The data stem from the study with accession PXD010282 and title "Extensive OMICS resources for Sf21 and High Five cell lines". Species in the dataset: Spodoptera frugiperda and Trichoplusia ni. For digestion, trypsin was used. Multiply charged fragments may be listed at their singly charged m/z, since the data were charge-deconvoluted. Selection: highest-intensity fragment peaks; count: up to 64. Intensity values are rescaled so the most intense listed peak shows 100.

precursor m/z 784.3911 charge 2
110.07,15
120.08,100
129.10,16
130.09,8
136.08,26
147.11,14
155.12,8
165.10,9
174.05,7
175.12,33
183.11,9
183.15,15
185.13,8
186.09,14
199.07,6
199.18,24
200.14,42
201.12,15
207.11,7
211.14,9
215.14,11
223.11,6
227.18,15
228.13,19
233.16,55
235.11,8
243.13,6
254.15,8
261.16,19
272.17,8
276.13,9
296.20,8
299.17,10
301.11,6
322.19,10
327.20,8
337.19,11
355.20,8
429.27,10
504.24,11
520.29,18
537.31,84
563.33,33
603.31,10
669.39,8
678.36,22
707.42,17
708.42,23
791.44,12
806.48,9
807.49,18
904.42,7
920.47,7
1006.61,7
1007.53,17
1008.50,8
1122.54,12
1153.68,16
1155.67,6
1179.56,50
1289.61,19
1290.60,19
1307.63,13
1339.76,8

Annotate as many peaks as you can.
175.12 = y1, 322.19 = y2, 563.33 = y4, 678.36 = y5, 791.44 = y6, 1122.54 = y9, 1179.56 = y10, 1307.63 = y11, 261.16 = b2, 1289.61 = y11-H2O, 1290.60 = y11-NH3, 233.16 = a2, 301.11 = int(QGD), 120.08 = imm. F

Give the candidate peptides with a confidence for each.
LFQGDSEIDQLFR (confidence 0.99)

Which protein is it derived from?
Cyclin-dependent kinase 1 (LOC118275207, A0A9R0DD62, Spodoptera frugiperda), residues 203 to 215 (shared; other genes: 3).